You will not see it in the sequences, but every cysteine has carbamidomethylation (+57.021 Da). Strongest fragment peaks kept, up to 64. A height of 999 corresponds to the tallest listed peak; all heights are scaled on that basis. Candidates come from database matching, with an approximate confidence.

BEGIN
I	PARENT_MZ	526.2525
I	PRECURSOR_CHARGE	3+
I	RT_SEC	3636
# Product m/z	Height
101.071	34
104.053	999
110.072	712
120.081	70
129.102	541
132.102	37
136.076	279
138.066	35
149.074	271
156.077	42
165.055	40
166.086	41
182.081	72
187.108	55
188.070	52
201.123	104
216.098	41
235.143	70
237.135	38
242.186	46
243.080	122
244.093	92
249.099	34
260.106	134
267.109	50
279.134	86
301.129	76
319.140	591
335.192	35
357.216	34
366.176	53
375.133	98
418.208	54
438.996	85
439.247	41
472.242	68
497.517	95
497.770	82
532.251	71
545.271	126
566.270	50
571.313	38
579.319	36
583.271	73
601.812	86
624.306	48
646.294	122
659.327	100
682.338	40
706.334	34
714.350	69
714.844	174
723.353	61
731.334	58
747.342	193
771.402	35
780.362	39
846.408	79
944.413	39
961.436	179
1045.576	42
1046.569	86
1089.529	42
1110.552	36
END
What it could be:
1) MQDLKDVTNNVHY (0.99)
Modifications: none
Chemical formula: C67H105N19O23S
Error: +0.3 ppm
Intensity explained: 69%
Species: Homo sapiens
Cleavage: one end was not made by the enzyme
Stretches of unproven order: none
Annotation:
182.081	y1
319.140	y2
418.208	y3
532.251	y4
646.294	y5
747.342	y6
846.408	y7
961.436	y8
1089.529	y9
545.271	y9^2+
601.812	y10^2+
659.327	y11^2+
723.353	y12^2+
260.106	b2
375.133	b3
731.334	b6
366.176	b6^2+
301.129	y2-H2O
944.413	y8-NH3
714.350	y12-H2O^2+
714.844	y12-NH3^2+
243.080	b2-NH3
201.123	int VT
216.098	int TN
237.135	int VH
242.186	int LK
244.093	int QD
357.216	int DLK
472.242	int DLKD
101.071	imm Q
104.053	imm M
110.072	imm H
136.076	imm Y

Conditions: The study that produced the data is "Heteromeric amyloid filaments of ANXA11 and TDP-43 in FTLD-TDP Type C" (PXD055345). The sample comes from Homo sapiens. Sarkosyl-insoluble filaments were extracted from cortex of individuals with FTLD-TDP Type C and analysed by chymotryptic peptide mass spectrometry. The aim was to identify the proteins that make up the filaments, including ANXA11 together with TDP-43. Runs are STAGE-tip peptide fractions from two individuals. Experimental condition: material: prefrontal cortex, sarkosyl-insoluble filament extract; clinical group: FTLD-TDP type C; extract: sarkosyl-insoluble, chymotrypsin digest; fraction: 3. Digestion protease: chymotrypsin. Fragment spectra were generated by HCD and measured on Q Exactive Plus.